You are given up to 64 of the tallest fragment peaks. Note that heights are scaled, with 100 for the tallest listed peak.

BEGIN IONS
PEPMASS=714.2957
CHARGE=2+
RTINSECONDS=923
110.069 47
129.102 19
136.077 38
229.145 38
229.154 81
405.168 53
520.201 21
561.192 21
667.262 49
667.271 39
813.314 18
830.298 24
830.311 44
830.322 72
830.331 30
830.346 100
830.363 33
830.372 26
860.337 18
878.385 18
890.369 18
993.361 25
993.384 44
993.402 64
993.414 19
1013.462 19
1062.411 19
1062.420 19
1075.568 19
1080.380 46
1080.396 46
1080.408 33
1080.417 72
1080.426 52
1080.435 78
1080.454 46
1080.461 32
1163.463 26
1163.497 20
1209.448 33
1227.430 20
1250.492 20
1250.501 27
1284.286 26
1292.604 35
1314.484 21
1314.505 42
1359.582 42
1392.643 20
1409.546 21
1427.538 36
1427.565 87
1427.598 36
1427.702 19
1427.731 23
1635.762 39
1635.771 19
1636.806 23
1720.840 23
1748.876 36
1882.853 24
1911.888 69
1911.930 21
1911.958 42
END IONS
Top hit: LSM[Oxidation]SYYFDRDD (99%)
Precursor error: +4.0 ppm; Backbone bonds with an ion: 7 of 10; From protein: Ferritin heavy chain (FTH1, P02794); Protein positions: 36-46; Precursor neutral mass: 1426.577 Da
Assignments: 136.077 (imm Y), 405.168 (y3), 520.201 (y4), 667.271 (y5), 813.314 (y6-NH3), 830.331 (y6), 890.369 (b7-H2O), 993.402 (y7), 1062.420 (y8-H2O), 1080.426 (y8), 1163.463 (y9-CH4SO), 1209.448 (y9-H2O), 1250.492 (y10-CH4SO), 1314.484 (y10)

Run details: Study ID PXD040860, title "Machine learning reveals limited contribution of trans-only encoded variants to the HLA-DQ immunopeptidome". Source organism: Homo sapiens. Digestion protocol: none (no protease). Note that the instrument was TripleTOF 5600.